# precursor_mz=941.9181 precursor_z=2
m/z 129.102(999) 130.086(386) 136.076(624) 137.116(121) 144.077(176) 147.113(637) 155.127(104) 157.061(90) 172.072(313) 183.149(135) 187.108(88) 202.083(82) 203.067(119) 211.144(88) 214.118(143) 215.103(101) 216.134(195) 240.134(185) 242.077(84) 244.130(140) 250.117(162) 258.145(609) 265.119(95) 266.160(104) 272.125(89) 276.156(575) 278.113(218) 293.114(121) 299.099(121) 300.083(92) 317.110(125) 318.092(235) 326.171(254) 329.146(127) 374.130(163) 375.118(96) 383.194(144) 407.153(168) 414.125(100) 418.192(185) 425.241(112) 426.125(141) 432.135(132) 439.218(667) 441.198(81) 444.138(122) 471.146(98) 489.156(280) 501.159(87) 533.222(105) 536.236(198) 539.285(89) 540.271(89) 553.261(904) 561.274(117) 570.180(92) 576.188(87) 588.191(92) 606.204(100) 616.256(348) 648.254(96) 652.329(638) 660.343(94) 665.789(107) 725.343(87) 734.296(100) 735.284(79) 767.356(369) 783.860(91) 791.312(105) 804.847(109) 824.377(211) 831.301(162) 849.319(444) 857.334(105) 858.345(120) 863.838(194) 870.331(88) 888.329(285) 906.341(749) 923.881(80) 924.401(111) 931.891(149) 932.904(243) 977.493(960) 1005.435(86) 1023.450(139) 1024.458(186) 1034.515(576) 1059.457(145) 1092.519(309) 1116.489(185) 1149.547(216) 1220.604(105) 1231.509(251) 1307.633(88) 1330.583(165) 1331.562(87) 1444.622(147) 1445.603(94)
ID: GGSDD[Carbamidomethyl]SSKDPIDVNYEK, probability 35%; alternatively GGSDDSSKD[Carbamidomethyl]PIDVNYEK, probability 15%; alternatively GGSDDSSKDPID[Carbamidomethyl]VNYEK, probability 15%; alternatively GGSDDSSK[Carbamidomethyl]DPIDVNYEK, probability 10%; alternatively another sequence or form, probability 25%
Too few site-determining ions to place the modification firmly.
Neutral mass: 1881.822 Da
Fragment annotation for the leading candidate: 147.113 -> y1, 276.156 -> y2, 439.218 -> y3, 553.261 -> y4, 652.329 -> y5, 767.356 -> y6, 977.493 -> y8, 1092.519 -> y9, 1220.604 -> y10, 1307.633 -> y11, 783.860 -> y13^2, 202.083 -> b3, 317.110 -> b4, 489.156 -> b5, 576.188 -> b6, 791.312 -> b8, 906.341 -> b9, 1116.489 -> b11, 1231.509 -> b12, 616.256 -> b12^2, 1330.583 -> b13, 665.789 -> b13^2, 1444.622 -> b14, 129.102 -> y1-H2O, 130.086 -> y1-NH3, 258.145 -> y2-H2O, 536.236 -> y4-NH3, 299.099 -> b4-H2O, 471.146 -> b5-H2O, 888.329 -> b9-H2O, 932.904 -> prec-H2O^2, 183.149 -> int(PI-CO), 187.108 -> int(DV-CO), 203.067 -> int(SD), 211.144 -> int(PI), 214.118 -> int(VN), 215.103 -> int(DV), 216.134 -> int(SK), 244.130 -> int(KD), 250.117 -> int(NY-CO), 265.119 -> int(YE-CO), 278.113 -> int(NY), 293.114 -> int(YE), 326.171 -> int(DPI), 329.146 -> int(DVN), 407.153 -> int(NYE), 418.192 -> int(SSKD), 425.241 -> int(PIDV), 432.135 -> int(GSDD[Carbamidomethyl]), 441.198 -> int(DPID), 539.285 -> int(PIDVN), 136.076 -> Y immonium

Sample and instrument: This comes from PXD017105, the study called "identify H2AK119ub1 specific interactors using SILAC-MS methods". The biological source of the sample is Homo sapiens. Sample details: strain: HEK293T; material: nuclear extract pull-down; extract: mononucleosome pull-down, in-gel digest; bait: H2AK119ub1 mononucleosome and unmodified H2A mononucleosome mixed. Protein cleavage by trypsin. MS/MS on Q Exactive, fragmentation by HCD.